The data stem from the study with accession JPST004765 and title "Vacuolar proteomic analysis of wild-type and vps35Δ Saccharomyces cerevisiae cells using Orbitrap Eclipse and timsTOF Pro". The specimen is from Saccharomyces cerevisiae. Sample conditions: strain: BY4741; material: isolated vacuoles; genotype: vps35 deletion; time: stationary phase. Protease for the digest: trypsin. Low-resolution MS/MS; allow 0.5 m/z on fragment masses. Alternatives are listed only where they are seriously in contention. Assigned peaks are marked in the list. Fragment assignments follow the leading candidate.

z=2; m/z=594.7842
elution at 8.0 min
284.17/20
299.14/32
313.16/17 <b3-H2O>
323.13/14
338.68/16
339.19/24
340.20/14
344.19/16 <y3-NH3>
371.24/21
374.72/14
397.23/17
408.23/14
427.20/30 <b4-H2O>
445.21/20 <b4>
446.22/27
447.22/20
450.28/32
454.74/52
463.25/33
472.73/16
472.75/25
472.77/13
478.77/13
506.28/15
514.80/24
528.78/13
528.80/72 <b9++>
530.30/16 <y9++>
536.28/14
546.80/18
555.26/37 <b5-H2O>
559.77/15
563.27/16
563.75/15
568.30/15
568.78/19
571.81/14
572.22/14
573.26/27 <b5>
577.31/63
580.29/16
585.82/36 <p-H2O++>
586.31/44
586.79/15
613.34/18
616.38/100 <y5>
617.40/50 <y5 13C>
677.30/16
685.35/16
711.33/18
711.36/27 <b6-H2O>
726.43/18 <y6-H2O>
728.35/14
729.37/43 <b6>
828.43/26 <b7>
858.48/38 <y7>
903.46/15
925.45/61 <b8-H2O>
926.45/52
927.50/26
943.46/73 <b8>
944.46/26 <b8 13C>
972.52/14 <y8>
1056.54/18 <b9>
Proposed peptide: ESNNQRVDLN (very strong)
PTMs: none
Calculated mass: 1187.5531 Da
Precursor error: +0.6 ppm
Backbone bonds with an ion: 9 of 9
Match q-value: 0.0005
Protein match: Vacuolar protein sorting-associated protein 21 (VPS21, P36017)
Protein positions: 187-196
Precursor neutral mass: 1187.554 Da
Order not shown by the fragments: none